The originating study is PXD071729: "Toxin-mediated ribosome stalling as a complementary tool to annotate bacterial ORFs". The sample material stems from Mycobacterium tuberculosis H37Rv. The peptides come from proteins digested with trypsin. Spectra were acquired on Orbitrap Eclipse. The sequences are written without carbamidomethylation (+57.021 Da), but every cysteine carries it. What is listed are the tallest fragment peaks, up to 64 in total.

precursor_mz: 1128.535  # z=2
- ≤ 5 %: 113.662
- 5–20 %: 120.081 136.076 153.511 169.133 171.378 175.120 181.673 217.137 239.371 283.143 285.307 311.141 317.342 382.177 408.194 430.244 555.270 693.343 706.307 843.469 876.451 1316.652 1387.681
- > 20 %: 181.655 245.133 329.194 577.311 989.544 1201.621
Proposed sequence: LMYFANEADPDLALDFTPGR
Est. probability: 99%
Lower-ranked matches: none close
Monoisotopic mass: 2255.0569 Da; Intensity explained: 77%; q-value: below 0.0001; Protein match: DNA ADP-ribosyl glycohydrolase (darG, O53605); Residues: 202-221; Protein's organism: Mycobacterium tuberculosis; Neutral mass: 2255.055 Da; Residues the ladder does not order: L1-M2, A5-E7, P10-D11, A13-D15, P18-G19
Labelled peaks:
  120.081 imm(F)
  136.076 imm(Y)
  175.120 y1
  217.137 a2
  245.133 b2
  283.143 internal YF-CO
  311.141 internal YF
  329.194 y3
  382.177 internal YFA
  408.194 b3
  430.244 y4
  555.270 b4
  577.311 y5
  876.451 y8
  989.544 y9
  1201.621 y11
  1316.652 y12
  1387.681 y13